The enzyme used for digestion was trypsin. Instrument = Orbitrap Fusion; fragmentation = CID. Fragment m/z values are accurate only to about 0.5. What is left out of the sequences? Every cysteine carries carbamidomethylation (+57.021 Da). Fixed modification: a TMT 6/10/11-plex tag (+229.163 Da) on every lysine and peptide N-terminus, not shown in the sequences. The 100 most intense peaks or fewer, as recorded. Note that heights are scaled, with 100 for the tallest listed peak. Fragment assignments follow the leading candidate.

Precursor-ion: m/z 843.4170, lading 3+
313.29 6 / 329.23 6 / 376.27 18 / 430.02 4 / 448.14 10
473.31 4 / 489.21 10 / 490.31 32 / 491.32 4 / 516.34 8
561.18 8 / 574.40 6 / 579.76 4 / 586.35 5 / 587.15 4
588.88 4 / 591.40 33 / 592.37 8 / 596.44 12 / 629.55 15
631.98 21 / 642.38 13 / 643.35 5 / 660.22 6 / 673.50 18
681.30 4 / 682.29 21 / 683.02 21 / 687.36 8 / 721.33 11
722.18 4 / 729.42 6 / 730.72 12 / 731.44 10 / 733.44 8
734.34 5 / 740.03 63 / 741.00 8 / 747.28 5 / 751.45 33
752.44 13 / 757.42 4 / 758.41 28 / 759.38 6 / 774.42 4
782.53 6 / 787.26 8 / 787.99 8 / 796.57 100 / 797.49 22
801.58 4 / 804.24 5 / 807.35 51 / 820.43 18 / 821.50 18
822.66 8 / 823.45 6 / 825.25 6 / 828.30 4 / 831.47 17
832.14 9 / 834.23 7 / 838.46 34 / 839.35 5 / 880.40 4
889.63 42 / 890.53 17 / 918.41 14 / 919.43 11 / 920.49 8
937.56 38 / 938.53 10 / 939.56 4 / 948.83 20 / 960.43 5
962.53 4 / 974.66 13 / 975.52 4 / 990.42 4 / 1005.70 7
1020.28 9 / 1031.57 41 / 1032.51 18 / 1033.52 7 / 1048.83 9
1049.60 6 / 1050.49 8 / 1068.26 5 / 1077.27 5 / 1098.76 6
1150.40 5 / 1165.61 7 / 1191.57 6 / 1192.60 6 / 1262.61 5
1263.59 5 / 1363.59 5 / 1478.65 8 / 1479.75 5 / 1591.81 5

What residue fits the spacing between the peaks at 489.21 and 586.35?
For a gap of 97.14, the match is proline (P), with residue mass 97.05.

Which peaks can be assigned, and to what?
y1 (376.27), y2 (490.31), y3 (591.40), y4 (751.45), y5 (838.46), y6 (937.56), y8 (1165.61), b1 (329.23), b2 (489.21), b3 (586.35), b4 (687.36), b5 (758.41), b6 (918.41), b7 (1031.57), b8 (1191.57), b8 2+ (596.44), b9 (1262.61), b9 2+ (631.98), b10 (1363.59), b10 2+ (682.29), b11 (1478.65), b11 2+ (740.03), b12 (1591.81), b12 2+ (796.57), b14 2+ (889.63), y2-NH3 (473.31), y3-NH3 (574.40), y4-H2O (733.44), y5-H2O (820.43), y5-NH3 (821.50), b10-H2O 2+ (673.50), b15-H2O 2+ (960.43), b16 2+ or y16 2+ (1020.28), y2 isotope (491.32), y3 isotope (592.37), y4 isotope (752.44), b5 isotope (759.38), y5-NH3 isotope (822.66), y5 isotope (839.35), y6 isotope (938.53), b7 isotope (1032.51), b8 isotope (1192.60), b9 isotope (1263.59)

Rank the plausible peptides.
VCPTACICATDIVSCTNK
How sure: 0.99

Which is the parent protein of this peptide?
Amphoterin-induced protein 2 (AMIGO2, Q86SJ2), residues 40 to 57.

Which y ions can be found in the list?
y1, y2, y3, y4, y5, y6 and y8.